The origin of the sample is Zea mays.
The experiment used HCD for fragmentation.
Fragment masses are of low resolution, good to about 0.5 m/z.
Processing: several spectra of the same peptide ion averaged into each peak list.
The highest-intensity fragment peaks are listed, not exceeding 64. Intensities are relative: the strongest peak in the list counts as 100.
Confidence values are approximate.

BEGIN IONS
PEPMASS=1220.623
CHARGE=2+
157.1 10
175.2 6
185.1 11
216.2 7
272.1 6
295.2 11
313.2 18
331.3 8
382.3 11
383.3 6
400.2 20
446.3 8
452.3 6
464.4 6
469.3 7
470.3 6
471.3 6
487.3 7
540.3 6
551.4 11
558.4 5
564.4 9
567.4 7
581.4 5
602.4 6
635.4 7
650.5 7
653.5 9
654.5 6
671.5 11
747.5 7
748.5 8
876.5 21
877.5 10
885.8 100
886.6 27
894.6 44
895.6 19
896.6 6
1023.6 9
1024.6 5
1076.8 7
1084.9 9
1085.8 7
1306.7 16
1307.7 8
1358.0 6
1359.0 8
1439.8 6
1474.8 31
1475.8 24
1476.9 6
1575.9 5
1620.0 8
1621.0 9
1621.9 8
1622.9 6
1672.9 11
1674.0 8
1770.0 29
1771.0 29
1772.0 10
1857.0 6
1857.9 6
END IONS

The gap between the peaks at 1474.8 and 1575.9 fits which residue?
A residue mass of 101.0, that of threonine (T), matches the observed gap of 101.1.

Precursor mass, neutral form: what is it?
Taking the proton mass 1.00728 off the m/z and then multiplying by 2 gives 2439.231 Da.

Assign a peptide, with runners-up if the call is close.
AISPSQSPPTPASPVEPFGFDALK (99%)

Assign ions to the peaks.
331.3 = y3, 446.3 = y4, 650.5 = y6, 894.6 = y8, 1023.6 = y9, 1306.7 = y12, 1474.8 = y14, 1575.9 = y15, 1672.9 = y16, 1770.0 = y17, 885.8 = y17(2+), 1857.0 = y18, 1084.9 = y21(2+), 185.1 = b2, 272.1 = b3, 671.5 = b7, 313.2 = y3-H2O, 567.4 = b6-NH3, 653.5 = b7-H2O, 157.1 = a2, 876.5 = y8-H2O or y17-H2O(2+), 895.6 = y8+i, 1024.6 = y9+i, 1307.7 = y12+i, 1475.8 = y14+i, 1674.0 = y16+i, 1771.0 = y17+i, 1857.9 = y18+i

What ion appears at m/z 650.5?
The ion at m/z 650.5 is y6, corresponding to the last 6 residues (GFDALK), charge 1+.

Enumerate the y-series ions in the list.
y3, y4, y6, y8, y9, y12, y14, y15, y16, y17, y18 and y21.

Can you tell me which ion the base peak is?
Assignment for m/z 885.8: y17(2+), i.e. the last 17 residues (PPTPASPVEPFGFDALK), charge 2+.

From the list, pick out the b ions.
b2, b3 and b7.